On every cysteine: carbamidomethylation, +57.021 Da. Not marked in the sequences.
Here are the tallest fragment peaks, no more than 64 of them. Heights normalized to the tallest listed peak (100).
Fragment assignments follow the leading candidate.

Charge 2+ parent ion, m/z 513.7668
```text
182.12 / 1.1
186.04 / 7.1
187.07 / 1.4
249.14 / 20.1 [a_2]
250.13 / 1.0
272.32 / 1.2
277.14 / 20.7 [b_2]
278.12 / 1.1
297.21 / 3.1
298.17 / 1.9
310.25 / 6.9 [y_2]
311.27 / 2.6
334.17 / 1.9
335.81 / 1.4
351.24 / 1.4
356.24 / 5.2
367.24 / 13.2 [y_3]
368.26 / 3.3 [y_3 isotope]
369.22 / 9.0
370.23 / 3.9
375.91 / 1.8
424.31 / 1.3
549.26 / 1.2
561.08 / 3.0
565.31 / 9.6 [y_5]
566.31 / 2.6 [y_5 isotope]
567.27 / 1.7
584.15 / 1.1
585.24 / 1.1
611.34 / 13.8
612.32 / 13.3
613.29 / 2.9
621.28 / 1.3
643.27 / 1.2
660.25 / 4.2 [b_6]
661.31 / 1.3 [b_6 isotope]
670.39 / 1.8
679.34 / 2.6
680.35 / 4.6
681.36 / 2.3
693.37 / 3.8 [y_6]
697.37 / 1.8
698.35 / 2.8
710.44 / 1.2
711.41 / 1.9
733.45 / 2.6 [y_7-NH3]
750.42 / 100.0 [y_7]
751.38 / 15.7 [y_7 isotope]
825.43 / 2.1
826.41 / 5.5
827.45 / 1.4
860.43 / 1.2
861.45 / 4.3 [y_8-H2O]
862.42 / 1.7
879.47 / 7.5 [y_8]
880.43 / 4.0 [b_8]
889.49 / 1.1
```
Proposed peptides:
#1 FEGQVVGYK (prob. 0.99)
Modifications: none | Elemental formula: C48H71N11O14 | Error: +0.8 ppm | Share of listed intensity explained: 65% | Backbone bonds with an ion: 7 of 8 | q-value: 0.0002 | Precursor neutral mass: 1025.519 Da | Stretches of unproven order: none

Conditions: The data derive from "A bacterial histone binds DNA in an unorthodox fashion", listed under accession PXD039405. The sample: organism: Bdellovibrio bacteriovorus; material: cells; extract: sucrose gradient top fraction (soluble cytosolic proteins); method: LTQ Orbitrap Velos, CID, 120 min stepped gradient. Peptides were generated by digestion with trypsin. The method of fragmentation was CID. Expect fragment mass errors of up to 0.5 m/z.